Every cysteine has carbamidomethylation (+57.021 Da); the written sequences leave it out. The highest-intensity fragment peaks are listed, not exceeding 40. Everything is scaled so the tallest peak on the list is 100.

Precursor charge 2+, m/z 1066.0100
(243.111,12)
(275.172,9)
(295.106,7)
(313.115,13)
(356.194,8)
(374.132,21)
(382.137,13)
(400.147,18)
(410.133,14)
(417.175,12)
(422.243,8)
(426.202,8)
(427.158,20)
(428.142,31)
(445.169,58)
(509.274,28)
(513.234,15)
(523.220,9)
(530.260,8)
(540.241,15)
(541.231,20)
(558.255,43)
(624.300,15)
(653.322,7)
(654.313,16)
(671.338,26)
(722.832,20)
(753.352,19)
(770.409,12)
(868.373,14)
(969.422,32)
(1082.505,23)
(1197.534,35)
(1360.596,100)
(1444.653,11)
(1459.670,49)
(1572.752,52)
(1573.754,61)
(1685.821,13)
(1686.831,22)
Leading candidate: no reliable match
Precursor neutral mass: 2130.005 Da

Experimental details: Derived from Homo sapiens. Experimental condition: strain: HMEC; material: cell line. Fragment ions were generated by HCD.